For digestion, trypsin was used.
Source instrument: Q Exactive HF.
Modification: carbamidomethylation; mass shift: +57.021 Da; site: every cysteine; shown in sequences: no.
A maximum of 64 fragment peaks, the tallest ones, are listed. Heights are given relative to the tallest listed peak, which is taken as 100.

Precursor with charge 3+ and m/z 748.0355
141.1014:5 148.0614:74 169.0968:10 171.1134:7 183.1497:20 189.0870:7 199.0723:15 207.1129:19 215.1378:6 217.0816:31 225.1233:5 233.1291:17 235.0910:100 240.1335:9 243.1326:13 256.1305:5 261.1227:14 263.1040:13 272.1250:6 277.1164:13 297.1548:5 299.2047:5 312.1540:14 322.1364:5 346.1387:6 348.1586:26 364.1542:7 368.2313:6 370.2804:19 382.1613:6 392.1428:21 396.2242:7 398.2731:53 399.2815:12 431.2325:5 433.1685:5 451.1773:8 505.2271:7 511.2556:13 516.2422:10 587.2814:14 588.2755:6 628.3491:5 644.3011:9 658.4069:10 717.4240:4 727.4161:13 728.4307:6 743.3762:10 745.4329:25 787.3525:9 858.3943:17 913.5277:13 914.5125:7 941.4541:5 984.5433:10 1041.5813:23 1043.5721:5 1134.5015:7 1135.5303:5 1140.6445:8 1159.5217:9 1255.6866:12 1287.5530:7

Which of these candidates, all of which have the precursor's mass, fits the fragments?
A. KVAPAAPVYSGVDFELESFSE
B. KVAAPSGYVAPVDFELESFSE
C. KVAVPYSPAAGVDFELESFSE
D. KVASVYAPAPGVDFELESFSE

Best fit: C
Compare the matched b and y ions: 9 for A, 8 for B, 12 for C and 9 for D.

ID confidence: 99%
Peak annotations: b3-H2O++ 141.1014, y1 148.0614, int. PA 169.0968, int. VA 171.1134, int. EL-CO 215.1378, y2-H2O 217.0816, int. EL-H2O 225.1233, int. PY-CO 233.1291, y2 235.0910, int. PAA 240.1335, int. EL 243.1326, int. SPA 256.1305, int. PY 261.1227, int. DF 263.1040, int. GVD 272.1250, int. PAAG 297.1548, b3 299.2047, int. PYS 348.1586, y3-H2O 364.1542, a4 370.2804, y3 382.1613, int. PAAGV 396.2242, b4 398.2731, int. AVPY 431.2325, y4-H2O 451.1773, int. PAAGVD 511.2556, int. PYSPAA 587.2814, b13++ 628.3491, b7-H2O 727.4161, b7 745.4329, b9 913.5277, b10 984.5433, b11 1041.5813, b12 1140.6445, b13 1255.6866